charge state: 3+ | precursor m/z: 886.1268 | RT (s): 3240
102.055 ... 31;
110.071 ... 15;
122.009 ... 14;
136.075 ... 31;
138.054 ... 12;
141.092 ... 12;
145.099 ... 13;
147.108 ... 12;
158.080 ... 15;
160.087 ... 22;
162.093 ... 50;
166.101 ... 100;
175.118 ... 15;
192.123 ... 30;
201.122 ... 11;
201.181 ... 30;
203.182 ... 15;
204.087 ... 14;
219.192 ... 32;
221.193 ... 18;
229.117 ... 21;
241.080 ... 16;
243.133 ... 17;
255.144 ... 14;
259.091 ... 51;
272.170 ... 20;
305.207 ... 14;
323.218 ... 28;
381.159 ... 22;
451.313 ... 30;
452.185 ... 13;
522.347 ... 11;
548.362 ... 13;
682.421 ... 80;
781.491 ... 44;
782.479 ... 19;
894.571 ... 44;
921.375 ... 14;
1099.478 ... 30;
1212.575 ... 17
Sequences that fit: {"NPSTATVTC(+45.99)IEEVEELIVPTIVPR": 0.90}
PTMs: methylthio (MMTS) blocking on C9; Formula: C115H194N28O39S2; Theoretical neutral mass: 2655.3499 Da; Mass error: +3.2 ppm; Backbone bonds with an ion: 6 of 23; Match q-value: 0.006
Assigned peaks:
682.421,y6
781.491,y7
894.571,y8
102.055,imm E
272.170,y2
175.118,y1
255.144,y2-NH3
921.375,b9

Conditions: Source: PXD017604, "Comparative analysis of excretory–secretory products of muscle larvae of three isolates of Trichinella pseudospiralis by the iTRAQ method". This one is from Trichinella pseudospiralis. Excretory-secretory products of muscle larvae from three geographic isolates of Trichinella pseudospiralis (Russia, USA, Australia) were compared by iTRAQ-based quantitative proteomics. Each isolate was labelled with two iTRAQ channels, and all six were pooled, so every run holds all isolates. ES proteins digested enzymatically, labelled with iTRAQ (113/117 USA, 114/118 AUS, 115/119 RUS), pooled and fractionated; LC-MS/MS on Q Exactive. The sample: material: excretory-secretory products of muscle larvae; time: muscle larva stage; isolates mixed: USA, Australia, Russia (2 channels each). Proteolytic enzyme: trypsin. Spectra from Q Exactive.